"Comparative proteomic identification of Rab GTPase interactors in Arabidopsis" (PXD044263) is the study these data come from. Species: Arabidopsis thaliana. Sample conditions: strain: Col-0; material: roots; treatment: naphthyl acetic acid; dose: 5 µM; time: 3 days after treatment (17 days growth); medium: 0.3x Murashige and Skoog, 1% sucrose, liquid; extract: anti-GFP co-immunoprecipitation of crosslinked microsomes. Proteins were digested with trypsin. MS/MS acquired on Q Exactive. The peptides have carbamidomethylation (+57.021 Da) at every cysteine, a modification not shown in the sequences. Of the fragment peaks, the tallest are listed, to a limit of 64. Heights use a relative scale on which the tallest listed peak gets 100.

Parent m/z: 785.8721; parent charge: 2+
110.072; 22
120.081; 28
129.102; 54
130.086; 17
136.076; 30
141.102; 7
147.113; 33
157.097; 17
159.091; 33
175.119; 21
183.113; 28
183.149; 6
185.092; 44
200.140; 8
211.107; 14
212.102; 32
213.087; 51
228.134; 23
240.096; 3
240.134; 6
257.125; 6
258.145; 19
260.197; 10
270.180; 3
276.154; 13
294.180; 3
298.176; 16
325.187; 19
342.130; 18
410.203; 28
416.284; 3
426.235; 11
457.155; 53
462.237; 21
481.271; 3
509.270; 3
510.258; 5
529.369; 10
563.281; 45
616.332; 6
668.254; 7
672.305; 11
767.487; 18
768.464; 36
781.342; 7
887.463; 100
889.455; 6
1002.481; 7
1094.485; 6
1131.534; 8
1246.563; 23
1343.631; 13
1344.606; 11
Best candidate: LNPDEDPNITWEK [confident, 99%]
Theoretical neutral mass: 1569.7311 Da; Precursor error: -0.9 ppm; Matched intensity: 67%; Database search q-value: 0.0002; Measured neutral mass: 1569.730 Da; Residues the ladder does not order: L1-N2, N8-I9
Interpreted peaks:
mz,ion
887.463,y7
129.102,y1-H2O
457.155,PDED internal
213.087,PD internal
563.281,y4
185.092,PD-CO internal
159.091,W immonium
147.113,y1
212.102,NP internal
1246.563,y10
228.134,b2
462.237,y3
258.145,y2-H2O
325.187,b3
342.130,PDE internal
130.086,y1-NH3
211.107,b2-NH3
276.154,y2
1343.631,y11
426.235,PNIT internal
672.305,y11++
1131.534,y9
200.140,a2
1002.481,y8
668.254,PDEDPN internal
781.342,b7